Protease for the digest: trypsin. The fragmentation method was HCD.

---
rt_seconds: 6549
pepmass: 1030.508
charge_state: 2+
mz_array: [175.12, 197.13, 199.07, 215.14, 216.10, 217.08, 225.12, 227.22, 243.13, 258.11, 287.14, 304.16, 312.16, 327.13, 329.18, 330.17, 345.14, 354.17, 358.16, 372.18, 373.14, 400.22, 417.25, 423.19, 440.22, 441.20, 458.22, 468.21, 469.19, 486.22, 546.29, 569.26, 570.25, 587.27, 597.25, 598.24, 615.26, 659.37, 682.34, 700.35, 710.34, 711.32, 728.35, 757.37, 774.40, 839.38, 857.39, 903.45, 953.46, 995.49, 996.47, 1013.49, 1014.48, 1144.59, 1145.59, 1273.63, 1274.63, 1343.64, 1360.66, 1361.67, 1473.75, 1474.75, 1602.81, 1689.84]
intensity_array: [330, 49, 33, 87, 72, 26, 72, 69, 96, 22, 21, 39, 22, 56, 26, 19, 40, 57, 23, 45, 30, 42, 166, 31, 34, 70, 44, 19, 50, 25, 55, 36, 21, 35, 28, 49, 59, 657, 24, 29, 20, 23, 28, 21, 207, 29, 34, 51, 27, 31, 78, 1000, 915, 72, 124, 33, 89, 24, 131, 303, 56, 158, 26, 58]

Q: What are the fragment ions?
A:
175.12,y1 +R
304.16,y2 +E
417.25,y3 +L
546.29,y4 +E
659.37,y5 +L
774.40,y6 +D
903.45,y7 +E
1144.59,y9 +LQ
1273.63,y10 +E
1360.66,y11 +S
1473.75,y12 +L
243.13,b2 +EL
372.18,b3 +E
587.27,b5 +SQ
700.35,b6 +L
287.14,y2-NH3
400.22,y3-NH3
757.37,y6-NH3
1013.49,y8-H2O
1014.48,y8-NH3
1343.64,y11-NH3
225.12,b2-H2O
354.17,b3-H2O
441.20,b4-H2O
569.26,b5-H2O
682.34,b6-H2O
215.14,a2
199.07,internal ES-H2O
216.10,internal SQ
217.08,internal ES
258.11,internal QE
312.16,internal LES-H2O
327.13,internal ESQ-H2O
329.18,internal SQL
330.17,internal LES
345.14,internal ESQ
358.16,internal EDL
373.14,internal QED
458.22,internal LESQ
486.22,internal LQED

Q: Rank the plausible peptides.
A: ELESQLSELQEDLELER [99%]

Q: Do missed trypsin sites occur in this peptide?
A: No, none.

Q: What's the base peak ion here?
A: The peak at m/z 1013.49 is assigned to y8-H2O, which represents the last 8 residues (QEDLELER), charge 1+ after loss of water.

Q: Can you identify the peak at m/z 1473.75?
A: The m/z 1473.75 peak is y12, meaning the last 12 residues (LSELQEDLELER), charge 1+.